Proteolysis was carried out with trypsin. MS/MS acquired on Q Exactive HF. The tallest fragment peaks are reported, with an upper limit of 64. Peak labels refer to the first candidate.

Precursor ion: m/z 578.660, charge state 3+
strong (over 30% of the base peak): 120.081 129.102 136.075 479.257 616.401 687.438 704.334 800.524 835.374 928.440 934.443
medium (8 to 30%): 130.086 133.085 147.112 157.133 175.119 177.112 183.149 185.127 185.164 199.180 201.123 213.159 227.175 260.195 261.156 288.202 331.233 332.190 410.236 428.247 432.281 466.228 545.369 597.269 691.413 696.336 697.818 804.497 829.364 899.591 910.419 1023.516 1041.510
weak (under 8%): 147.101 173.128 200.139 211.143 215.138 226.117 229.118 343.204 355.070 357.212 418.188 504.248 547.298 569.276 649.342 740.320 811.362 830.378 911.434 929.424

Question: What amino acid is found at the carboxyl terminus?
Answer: Lysine, symbol K.

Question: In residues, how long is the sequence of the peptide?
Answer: Residue count: 17.

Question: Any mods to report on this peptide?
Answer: Modifications to report: none.

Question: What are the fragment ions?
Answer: y1 147.112 | y2 260.195 | y3 331.233 | y4 432.281 | y5 545.369 | y6 616.401 | y7 687.438 | y8 800.524 | y9 899.591 | b7 704.334 | b8 835.374 | b8^2 418.188 | b9 934.443 | y1-H2O 129.102 | y1-NH3 130.086 | internal LA-CO 157.133 | internal LA 185.127 | internal VL-CO 185.164 | internal VL 213.159 | internal IT 215.138 | internal AAIT 357.212 | internal PPAAE 466.228 | internal PPAAEM 597.269

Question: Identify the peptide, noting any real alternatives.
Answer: THPPAAEMVLAAITALK
P(correct): 99%
Further peaks fit a co-eluting peptide: EDELRDAVLLVFANK/3 at m/z 577.98, with y2 261.156 | y3 332.190 | y4 479.257 | y6 691.413 | y7 804.497 | b7 829.364 | b8 928.440